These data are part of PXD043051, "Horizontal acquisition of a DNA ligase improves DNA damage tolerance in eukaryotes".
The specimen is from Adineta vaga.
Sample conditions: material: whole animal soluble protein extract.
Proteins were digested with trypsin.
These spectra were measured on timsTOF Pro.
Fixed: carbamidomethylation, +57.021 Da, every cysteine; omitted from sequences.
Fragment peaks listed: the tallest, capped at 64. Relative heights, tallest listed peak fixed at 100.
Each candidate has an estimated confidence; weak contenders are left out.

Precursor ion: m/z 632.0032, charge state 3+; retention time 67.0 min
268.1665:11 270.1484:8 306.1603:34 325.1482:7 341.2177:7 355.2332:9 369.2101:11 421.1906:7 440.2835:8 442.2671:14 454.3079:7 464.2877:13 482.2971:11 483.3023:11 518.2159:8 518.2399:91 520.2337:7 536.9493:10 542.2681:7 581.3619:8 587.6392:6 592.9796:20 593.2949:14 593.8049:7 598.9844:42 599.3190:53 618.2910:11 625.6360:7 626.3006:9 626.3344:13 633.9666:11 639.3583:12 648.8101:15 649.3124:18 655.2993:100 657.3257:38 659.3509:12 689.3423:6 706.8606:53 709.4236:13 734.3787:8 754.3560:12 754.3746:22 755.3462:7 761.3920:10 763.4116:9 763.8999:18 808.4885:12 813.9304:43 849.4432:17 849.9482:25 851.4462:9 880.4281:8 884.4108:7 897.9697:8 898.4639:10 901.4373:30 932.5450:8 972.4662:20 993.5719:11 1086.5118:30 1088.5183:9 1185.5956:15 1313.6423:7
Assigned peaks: 306.1603 y2, 421.1906 y3, 518.2399 y4, 655.2993 y5, 754.3746 y6, 901.4373 y7, 972.4662 y8, 1086.5118 y9, 1185.5956 y10, 593.2949 y10^2+, 1313.6423 y11, 657.3257 y11^2+, 706.8606 y12^2+, 763.4116 y13^2+, 813.9304 y14^2+, 849.4432 y15^2+, 897.9697 y16^2+, 598.9844 y16^3+, 268.1665 b3, 369.2101 b4, 482.2971 b5, 581.3619 b6, 709.4236 b7, 808.4885 b8, 993.5719 b10, 884.4108 y7-NH3, 648.8101 y11-NH3^2+, 464.2877 b5-H2O, 851.4462 b16-H2O^2+, 341.2177 a4, 626.3344 p-NH3^3+, 440.2835 int(LVQV), 442.2671 int(TLVQ), 599.3190 y16^3+ 13C, 649.3124 y11-NH3^2+ 13C, 849.9482 y15^2+ 13C, 898.4639 y16^2+ 13C
Best match: VPATLVQVNAFVHPDMR
Confidence: near certain, 99%
Modified residues: none
Elemental formula: C85H136N24O23S
Matched intensity: 77%
Cleavages seen: 15 of 16
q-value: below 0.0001